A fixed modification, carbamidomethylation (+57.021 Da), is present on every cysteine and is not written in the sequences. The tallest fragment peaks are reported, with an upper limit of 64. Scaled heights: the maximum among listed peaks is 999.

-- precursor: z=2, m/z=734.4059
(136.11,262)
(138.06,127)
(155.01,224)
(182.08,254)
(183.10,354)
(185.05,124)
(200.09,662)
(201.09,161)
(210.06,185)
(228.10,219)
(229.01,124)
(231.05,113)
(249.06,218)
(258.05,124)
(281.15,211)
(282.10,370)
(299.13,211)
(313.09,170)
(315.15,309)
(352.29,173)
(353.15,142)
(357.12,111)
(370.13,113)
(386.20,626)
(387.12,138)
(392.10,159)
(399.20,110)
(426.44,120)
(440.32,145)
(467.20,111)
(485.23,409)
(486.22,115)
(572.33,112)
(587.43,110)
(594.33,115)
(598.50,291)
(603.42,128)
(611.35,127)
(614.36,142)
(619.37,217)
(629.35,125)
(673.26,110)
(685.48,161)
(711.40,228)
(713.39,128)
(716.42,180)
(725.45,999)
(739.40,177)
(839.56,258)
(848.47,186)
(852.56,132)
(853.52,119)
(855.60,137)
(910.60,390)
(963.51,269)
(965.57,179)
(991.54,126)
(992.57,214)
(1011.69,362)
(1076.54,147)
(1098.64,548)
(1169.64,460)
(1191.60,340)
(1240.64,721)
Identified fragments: 725.45: parent-H2O^2, 1240.64: y12, 200.09: a2, 386.20: y3, 1098.64: y10, 1169.64: y11, 485.23: y4, 910.60: y8, 282.10: b3-NH3, 1011.69: y9, 315.15: y2, 839.56: y7, 711.40: y6, 155.01: y1, 228.10: b2, 281.15: b3-H2O, 299.13: b3, 210.06: b2-H2O, 965.57: b10-H2O, 739.40: b8-H2O, 352.29: b4-H2O, 387.12: y3 13C, 138.06: y1-NH3, 611.35: b7-H2O, 629.35: b7, 486.22: y4 13C, 370.13: b4, 467.20: y4-H2O
Possible identities:
  QVAASTAQLLVACK(+8.01) (prob. 99%)
Molecular formula: C56[13C]6H110N16[15N]2O20S | Monoisotopic mass: 1466.8006 Da | Precursor mass error: -2.3 ppm | Matched intensity: 59% | Bonds covered: 11 of 13 | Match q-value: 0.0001

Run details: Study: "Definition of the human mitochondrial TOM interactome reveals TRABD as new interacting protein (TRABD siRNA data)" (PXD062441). The sample derives from Homo sapiens. SILAC-labelled HEK293 Flp-In T-REx cells, siRNA knockdown for 72 h, equal lysate amounts mixed, urea lysis, reduction/alkylation, tryptic in-solution digestion; Vanquish Neo UHPLC coupled to Orbitrap Ascend Tribrid. The peptides result from digestion with trypsin. Fragment spectra were generated by HCD and measured on Orbitrap Ascend. The fragment scans are low resolution (about ±0.5 m/z).